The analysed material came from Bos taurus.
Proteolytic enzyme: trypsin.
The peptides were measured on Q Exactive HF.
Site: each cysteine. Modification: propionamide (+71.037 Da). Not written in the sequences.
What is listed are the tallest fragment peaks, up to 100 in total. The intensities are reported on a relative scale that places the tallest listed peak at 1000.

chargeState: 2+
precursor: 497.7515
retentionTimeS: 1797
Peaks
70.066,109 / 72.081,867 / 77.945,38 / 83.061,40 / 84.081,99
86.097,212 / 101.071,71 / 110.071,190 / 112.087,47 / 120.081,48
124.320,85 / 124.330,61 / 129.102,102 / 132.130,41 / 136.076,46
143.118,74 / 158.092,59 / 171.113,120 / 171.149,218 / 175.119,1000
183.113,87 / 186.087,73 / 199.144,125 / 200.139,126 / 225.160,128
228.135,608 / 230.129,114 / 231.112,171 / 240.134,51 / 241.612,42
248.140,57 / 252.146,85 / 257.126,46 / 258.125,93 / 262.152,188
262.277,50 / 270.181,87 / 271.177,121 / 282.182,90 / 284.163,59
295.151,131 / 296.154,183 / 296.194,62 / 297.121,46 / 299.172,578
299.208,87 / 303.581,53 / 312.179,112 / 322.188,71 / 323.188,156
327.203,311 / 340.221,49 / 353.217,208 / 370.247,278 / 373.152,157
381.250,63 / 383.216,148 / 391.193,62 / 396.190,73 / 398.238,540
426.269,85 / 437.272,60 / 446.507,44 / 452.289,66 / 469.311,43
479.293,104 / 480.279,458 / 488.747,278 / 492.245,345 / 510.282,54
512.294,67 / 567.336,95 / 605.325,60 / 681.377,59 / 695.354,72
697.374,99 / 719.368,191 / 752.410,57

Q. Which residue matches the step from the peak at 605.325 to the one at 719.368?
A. A residue mass of 114.043, that of asparagine (N), matches the observed gap of 114.043.

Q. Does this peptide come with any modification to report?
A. No modifications to list.

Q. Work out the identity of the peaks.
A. 175.119 = y1 +R, 262.152 = y2 +S, 391.193 = y3 +E, 492.245 = y4 +T, 605.325 = y5 +I, 719.368 = y6 +N, 158.092 = y1-NH3, 258.125 = b2-H2O, 373.152 = b3-NH3, 101.071 = a1, 248.140 = a2, 488.747 = prec-H2O^2+, 86.097 = imm(L/I), 112.087 = imm(R-NH3), 120.081 = imm(F)

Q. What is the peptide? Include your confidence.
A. QFNITESR
Reliability: very strong, 99%
Lower-ranked matches: none close

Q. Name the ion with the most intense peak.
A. What appears at m/z 175.119 is y1, namely the last residue (R), charge 1+.

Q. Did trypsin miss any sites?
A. No, none.

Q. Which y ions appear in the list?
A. y1, y2, y3, y4, y5 and y6.